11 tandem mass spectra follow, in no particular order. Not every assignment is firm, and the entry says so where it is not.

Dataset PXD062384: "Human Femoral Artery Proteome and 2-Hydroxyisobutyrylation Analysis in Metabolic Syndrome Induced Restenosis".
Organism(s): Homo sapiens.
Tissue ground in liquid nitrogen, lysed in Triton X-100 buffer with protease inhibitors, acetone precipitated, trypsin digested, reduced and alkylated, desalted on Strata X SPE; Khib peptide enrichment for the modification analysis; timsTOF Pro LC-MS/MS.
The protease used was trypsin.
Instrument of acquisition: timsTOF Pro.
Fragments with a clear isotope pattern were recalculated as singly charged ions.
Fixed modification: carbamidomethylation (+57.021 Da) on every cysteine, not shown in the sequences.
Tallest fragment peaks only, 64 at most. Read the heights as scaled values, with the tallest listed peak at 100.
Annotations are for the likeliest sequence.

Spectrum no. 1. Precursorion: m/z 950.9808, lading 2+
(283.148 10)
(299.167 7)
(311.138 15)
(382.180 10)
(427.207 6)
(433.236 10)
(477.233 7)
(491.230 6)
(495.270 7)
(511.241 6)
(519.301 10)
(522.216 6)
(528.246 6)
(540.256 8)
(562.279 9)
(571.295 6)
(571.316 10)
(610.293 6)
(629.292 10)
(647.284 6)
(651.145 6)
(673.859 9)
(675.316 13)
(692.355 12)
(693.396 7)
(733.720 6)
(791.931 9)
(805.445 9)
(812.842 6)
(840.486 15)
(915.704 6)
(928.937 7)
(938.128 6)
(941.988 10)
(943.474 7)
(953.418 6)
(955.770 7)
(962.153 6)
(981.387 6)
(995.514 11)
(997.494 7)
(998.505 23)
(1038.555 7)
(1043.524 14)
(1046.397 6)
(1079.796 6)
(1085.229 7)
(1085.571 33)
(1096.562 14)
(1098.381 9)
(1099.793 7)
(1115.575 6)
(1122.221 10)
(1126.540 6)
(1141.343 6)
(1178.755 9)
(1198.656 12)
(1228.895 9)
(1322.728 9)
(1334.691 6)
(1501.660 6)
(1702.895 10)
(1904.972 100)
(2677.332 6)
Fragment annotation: a2 = 283.148 | b2 = 311.138 | b3 = 382.180 | y5 = 433.236 | b5 = 540.256 | y7 = 693.396 | precursor-H2O++ = 941.988 | y11 = 1085.571 | y12 = 1198.656
First choice: FYATGYISSAFLFGATGK
Confidence in the match: 90%
Error: +3.3 ppm; Intensity explained: 17%; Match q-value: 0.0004

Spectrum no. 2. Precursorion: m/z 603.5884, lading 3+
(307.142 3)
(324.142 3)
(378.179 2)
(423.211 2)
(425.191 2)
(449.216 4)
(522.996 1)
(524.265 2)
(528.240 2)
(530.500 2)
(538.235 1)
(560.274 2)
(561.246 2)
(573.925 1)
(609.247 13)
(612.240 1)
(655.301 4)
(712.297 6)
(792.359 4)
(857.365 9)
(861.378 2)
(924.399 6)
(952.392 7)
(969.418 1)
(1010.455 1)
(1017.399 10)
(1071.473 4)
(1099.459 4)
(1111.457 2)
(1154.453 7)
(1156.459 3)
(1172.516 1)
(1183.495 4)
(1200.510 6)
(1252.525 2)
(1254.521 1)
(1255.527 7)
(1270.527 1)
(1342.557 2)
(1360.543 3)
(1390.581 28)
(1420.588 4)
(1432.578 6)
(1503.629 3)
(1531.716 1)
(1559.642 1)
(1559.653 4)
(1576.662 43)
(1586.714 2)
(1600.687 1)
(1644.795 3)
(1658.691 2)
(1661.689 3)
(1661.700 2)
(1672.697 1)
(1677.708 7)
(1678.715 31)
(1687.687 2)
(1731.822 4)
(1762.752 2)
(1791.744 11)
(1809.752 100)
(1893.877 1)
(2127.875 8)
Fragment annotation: y2 = 307.142 | y3 = 378.179 | int WHV = 423.211 | int TWH = 425.191 | y4 = 449.216 | int TWHV = 524.265 | int WHVH = 560.274 | y5 = 609.247 | b5 = 655.301 | b6 = 792.359 | y7 = 857.365 | a7 = 924.399 | b7 = 952.392 | y8 = 1017.399 | b8 = 1099.459 | y9 = 1154.453 | a9 = 1172.516 | b9 = 1200.510 | b10 = 1360.543 | y11 = 1390.581 | y12-NH3 = 1559.642 | y12 = 1576.662 | y13 = 1677.708
First choice: MTWHVHCFTCAACK
Confidence in the match: 99%
Error: +1.0 ppm; Intensity explained: 41%; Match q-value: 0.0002

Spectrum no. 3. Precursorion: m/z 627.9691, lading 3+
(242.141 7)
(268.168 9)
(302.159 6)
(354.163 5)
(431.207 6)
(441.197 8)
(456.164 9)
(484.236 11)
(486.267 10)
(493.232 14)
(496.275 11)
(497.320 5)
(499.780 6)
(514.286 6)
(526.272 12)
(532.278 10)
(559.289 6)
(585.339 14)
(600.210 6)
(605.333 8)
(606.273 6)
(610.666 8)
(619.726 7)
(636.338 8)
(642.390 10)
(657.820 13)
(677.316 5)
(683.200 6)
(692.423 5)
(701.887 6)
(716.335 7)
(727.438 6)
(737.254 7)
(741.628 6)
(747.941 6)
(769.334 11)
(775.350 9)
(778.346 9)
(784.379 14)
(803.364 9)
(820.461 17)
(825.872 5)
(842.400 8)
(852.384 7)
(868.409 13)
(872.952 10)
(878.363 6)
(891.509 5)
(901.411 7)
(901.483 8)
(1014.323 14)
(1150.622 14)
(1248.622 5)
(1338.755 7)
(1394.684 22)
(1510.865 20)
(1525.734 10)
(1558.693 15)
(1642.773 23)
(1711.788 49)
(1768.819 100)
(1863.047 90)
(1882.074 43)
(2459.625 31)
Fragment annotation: int RLVQ = 497.320 | y8++ = 526.272 | y7 = 891.509 | y9 = 1150.622 | y10-NH3 = 1248.622 | y11 = 1394.684 | y12 = 1525.734 | y14 = 1711.788 | y15 = 1768.819
First choice: LGADMEDVCGRLVQYR
Confidence in the match: 90%
Error: -1.0 ppm; Intensity explained: 26%; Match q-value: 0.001

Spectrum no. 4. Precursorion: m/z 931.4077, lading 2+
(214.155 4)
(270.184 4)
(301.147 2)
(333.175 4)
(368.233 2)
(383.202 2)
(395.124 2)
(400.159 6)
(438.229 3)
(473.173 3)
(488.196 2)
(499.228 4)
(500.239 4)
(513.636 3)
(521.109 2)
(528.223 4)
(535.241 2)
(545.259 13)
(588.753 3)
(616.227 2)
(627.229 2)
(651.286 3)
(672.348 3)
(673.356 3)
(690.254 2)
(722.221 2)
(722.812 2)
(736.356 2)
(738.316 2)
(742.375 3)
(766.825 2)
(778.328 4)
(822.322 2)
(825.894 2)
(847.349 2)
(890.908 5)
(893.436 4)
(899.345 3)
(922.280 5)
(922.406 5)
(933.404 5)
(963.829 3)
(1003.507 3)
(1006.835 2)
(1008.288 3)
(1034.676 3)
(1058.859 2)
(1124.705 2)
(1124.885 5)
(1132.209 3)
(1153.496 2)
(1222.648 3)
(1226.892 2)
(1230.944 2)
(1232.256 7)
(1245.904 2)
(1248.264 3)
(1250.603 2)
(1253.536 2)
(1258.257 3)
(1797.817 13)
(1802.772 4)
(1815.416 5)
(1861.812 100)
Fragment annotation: y3 = 333.175 | y5-NH3 = 528.223 | y5 = 545.259 | y6 = 673.356 | b6 = 738.316 | y13++ = 766.825 | y8 = 893.436 | precursor-H2O++ = 922.406 | precursor = 1861.812
First choice: ITDNM(ox)FCAGYKPDEGK
Confidence in the match: 90%
Error: -0.7 ppm; Intensity explained: 44%; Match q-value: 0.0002

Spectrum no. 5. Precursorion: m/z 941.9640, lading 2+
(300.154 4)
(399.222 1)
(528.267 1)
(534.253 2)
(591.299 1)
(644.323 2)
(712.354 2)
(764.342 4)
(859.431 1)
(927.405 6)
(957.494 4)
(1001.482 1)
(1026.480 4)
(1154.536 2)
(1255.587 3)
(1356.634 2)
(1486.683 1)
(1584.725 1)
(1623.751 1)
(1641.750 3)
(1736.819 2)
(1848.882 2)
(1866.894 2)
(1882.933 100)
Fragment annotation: y5 = 591.299 | b6 = 644.323 | b9 = 1001.482 | y13 = 1584.725 | b14 = 1623.751 | y14 = 1641.750 | b15 = 1736.819 | precursor = 1882.933
First choice: LKGTEDELDKYSEDLK
Confidence in the match: 90%
Error: -3.9 ppm; Intensity explained: 73%; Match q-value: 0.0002

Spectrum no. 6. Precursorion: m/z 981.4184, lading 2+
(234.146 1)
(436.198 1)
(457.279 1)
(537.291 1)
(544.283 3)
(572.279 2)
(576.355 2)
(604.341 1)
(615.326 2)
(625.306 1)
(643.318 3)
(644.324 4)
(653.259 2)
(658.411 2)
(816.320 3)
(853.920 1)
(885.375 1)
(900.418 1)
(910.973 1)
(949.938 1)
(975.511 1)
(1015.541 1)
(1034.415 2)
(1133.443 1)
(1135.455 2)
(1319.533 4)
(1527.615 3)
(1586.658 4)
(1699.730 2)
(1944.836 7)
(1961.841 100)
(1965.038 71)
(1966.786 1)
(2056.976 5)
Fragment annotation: y2 = 234.146 | y4 = 436.198 | b5 = 572.279 | a6 = 615.326 | b6-H2O = 625.306 | b6 = 643.318 | y6 = 653.259 | y7 = 816.320 | y10 = 1133.443 | y11 = 1319.533 | y13 = 1527.615 | precursor = 1961.841
First choice: YTIGHAWTTDYGCSDSK
Confidence in the match: 90%
Error: -2.0 ppm; Intensity explained: 52%; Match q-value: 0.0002

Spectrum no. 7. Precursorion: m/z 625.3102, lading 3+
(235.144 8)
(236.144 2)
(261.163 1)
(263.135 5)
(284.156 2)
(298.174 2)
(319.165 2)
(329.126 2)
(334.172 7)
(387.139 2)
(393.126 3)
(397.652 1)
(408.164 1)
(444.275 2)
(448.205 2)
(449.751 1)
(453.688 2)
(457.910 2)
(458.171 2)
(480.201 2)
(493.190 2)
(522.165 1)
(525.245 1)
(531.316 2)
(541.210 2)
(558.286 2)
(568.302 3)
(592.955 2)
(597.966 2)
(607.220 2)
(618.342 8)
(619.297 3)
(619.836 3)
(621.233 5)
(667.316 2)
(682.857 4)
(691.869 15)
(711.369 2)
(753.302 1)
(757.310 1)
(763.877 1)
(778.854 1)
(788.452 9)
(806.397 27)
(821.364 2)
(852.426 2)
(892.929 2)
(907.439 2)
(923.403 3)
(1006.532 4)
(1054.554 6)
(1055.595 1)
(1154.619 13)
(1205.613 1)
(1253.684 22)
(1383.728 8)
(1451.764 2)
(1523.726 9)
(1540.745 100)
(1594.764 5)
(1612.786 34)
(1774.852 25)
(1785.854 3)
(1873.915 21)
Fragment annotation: a2 = 235.144 | b2 = 263.135 | b3 = 334.172 | precursor-H2O+++ = 619.297 | y14++ = 806.397 | y13-NH3 = 1523.726 | y13 = 1540.745 | b14-H2O = 1594.764 | b14 = 1612.786 | y15 = 1774.852 | precursor = 1873.915
First choice: VYAKGETNHNIQQESR
Confidence in the match: 55%

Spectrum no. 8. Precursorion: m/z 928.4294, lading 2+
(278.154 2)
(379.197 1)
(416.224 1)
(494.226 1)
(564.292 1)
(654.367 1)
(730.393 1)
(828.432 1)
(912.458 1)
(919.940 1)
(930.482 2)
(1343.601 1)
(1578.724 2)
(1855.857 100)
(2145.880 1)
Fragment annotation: y2 = 278.154 | y3 = 379.197 | y4 = 494.226 | b6 = 654.367 | b8 = 828.432 | b15 = 1578.724
First choice: GRPMVISSGMQSMDTMK
Confidence in the match: 90%
Error: -1.0 ppm; Intensity explained: 7%; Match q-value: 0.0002

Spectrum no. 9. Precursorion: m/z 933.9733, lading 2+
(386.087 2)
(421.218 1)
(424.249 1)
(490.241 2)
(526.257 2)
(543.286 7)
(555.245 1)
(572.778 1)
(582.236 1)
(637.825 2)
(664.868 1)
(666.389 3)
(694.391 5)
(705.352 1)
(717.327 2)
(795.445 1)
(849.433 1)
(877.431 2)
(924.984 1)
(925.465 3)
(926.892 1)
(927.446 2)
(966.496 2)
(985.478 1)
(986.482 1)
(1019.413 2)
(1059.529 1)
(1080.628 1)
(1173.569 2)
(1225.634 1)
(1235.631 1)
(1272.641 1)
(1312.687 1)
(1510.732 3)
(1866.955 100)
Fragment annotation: y5-NH3 = 526.257 | y5 = 543.286 | b7 = 694.391 | y13++ = 705.352 | b8 = 795.445 | y17++ = 877.431 | precursor-H2O++ = 924.984 | precursor-NH3++ = 925.465 | y9 = 985.478 | y9 M+1 = 986.482 | y11 = 1173.569 | b12-H2O = 1235.631 | y12 = 1272.641 | y14 = 1510.732 | precursor = 1866.955
First choice: LGSVTHVTSFSHAPPSSR
Confidence in the match: 90%
Error: -3.4 ppm; Intensity explained: 81%; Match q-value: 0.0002

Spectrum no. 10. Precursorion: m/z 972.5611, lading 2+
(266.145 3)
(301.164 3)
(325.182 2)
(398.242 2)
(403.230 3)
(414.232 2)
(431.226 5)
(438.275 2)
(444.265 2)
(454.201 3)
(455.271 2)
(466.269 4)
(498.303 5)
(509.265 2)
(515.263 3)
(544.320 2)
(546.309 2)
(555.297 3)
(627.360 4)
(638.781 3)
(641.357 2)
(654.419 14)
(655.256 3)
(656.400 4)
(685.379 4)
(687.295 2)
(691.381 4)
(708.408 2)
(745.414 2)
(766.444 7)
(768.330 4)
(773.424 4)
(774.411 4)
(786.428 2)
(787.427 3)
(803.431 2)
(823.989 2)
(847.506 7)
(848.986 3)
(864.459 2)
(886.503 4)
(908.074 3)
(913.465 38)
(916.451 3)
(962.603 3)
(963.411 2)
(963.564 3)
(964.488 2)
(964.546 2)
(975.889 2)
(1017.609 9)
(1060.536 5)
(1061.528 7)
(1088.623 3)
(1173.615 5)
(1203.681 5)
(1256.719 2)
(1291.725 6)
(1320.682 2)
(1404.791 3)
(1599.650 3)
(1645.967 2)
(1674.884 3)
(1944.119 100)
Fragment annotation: b6 = 654.419 | y14++ = 766.444 | y7 = 847.506 | precursor-H2O++ = 963.564 | y9 = 1017.609 | y11 = 1203.681 | precursor = 1944.119
First choice: EAVLKLSDAGITPLFLTR
Confidence in the match: 90%
Error: -0.8 ppm; Intensity explained: 41%; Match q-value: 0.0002

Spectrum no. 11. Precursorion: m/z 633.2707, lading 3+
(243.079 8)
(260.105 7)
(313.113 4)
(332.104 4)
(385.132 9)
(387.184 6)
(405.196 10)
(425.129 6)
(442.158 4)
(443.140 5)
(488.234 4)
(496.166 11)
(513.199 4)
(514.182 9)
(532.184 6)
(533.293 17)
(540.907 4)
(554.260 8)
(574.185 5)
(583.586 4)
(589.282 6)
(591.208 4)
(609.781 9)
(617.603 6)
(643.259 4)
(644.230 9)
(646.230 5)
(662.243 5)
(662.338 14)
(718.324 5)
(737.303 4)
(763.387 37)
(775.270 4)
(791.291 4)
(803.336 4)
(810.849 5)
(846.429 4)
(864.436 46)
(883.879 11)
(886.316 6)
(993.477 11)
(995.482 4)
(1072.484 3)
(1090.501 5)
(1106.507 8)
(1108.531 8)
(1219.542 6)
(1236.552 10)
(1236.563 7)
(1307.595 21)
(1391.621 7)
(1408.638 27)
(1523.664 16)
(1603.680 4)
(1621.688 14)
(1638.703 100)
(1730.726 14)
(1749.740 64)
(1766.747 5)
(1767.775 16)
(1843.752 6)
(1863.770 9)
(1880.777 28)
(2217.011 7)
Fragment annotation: y3-H2O = 387.184 | y3 = 405.196 | y8++ = 554.260 | y9-H2O++ = 609.781 | b5-H2O = 644.230 | b5 = 662.243 | b6 = 791.291 | y12-NH3++ = 803.336 | y8-NH3 = 1090.501 | y9-NH3 = 1219.542 | y9 = 1236.563
First choice: M(ox)QEQEETMWRQEEK
Confidence in the match: 35%
Also possible: MQEQEETM(ox)WRQEEK - 25%